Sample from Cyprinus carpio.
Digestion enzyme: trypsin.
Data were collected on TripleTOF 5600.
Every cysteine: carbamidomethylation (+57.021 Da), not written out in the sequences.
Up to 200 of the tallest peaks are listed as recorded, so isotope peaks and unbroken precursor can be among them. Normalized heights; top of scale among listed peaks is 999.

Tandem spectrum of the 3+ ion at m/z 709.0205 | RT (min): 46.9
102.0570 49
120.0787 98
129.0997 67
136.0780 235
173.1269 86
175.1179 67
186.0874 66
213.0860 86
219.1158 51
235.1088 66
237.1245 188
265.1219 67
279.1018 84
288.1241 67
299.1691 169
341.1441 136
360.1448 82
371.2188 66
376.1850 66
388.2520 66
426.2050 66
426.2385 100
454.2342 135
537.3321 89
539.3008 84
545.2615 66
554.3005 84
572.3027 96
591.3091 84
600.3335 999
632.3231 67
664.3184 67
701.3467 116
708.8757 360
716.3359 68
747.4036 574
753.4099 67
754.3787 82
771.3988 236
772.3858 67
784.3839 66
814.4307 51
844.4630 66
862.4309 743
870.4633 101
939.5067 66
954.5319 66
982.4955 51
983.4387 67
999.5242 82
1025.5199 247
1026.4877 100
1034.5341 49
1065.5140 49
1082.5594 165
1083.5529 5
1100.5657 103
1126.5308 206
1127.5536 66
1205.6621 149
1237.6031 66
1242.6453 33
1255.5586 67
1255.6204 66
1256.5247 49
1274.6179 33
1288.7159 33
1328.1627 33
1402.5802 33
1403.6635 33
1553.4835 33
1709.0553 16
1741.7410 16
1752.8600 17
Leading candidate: NALKQESVETYDFPDQIK
P(correct): 99%
PTMs: none
Formula: C94H145N23O33
Theoretical neutral mass: 2124.0375 Da
Mass error: +1.0 ppm
Protein's organism: Cyprinus carpio
Ion assignments:
- 388.2520: y3
- 600.3335: y5
- 747.4036: y6
- 862.4309: y7
- 1126.5308: y9
- 1255.5586: y10
- 186.0874: b2
- 299.1691: b3
- 771.3988: b7
- 870.4633: b8
- 999.5242: b9
- 1100.5657: b10
- 632.3231: b11(2+)
- 754.3787: b7-NH3
- 982.4955: b9-NH3
- 1082.5594: b10-H2O
- 213.0860: internal-PD
- 341.1441: internal-PDQ
- 120.0787: Imm-F
- 136.0780: Imm-Y